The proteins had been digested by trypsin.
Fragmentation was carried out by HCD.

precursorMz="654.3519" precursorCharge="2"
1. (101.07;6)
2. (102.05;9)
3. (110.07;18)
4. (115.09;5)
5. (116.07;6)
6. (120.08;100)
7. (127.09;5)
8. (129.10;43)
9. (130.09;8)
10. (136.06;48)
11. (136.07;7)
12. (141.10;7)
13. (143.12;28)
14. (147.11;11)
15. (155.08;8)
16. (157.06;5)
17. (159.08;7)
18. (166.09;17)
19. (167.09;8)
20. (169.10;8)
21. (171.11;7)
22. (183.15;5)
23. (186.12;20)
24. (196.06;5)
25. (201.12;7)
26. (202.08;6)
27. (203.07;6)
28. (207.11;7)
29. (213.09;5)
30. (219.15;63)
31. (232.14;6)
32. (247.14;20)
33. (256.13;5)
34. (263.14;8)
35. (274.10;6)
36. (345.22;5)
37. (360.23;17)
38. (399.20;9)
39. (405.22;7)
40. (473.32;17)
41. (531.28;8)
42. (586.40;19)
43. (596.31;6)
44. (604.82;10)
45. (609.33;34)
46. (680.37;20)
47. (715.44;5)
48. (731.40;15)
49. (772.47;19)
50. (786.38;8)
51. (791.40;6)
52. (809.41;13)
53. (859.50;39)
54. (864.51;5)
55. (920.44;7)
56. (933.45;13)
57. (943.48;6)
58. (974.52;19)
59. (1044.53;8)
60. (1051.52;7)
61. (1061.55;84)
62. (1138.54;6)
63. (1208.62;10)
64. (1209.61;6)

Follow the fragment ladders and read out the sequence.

The precursor sits at m/z 654.3519 with charge 2+, so the neutral mass is 1306.689 Da.

With water plus a proton (19.018) as the starting point, the y ladder from the C-terminus reads:
y1 147.11: +128.09 = K
y3 360.23: +213.12 = possibly G + R, or N + V
y4 473.32: +113.09 = L/I
y5 586.40: +113.08 = L/I
y6 715.44: +129.04 = E
y7 772.47: +57.03 = G
y8 859.50: +87.03 = S
y9 974.52: +115.02 = D
y10 1061.55: +87.03 = S
y11 1208.62: +147.07 = F
Last y ion to MH+: 99.08 = V

Reading, N- to C-terminus: VFSDSGELL(213.12 Da)K (unresolved stretches are given as masses). Leu and Ile weigh the same, so both are written L.

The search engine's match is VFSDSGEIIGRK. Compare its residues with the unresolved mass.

The gap of 213.12 is GR, calculated 213.123.
The whole peptide comes to 1306.688 Da, against 1306.689 measured.

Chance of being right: 99%
Fragment matches: 147.11 y1, 360.23 y3, 473.32 y4, 586.40 y5, 715.44 y6, 772.47 y7, 859.50 y8, 974.52 y9, 1061.55 y10, 531.28 y10++, 1208.62 y11, 604.82 y11++, 247.14 b2, 129.10 y1-H2O, 130.09 y1-NH3, 1044.53 y10-NH3, 219.15 a2, 143.12 int. IG-CO, 171.11 int. IG, 203.07 int. SD, 274.10 int. SGE, 102.05 imm E, 120.08 imm F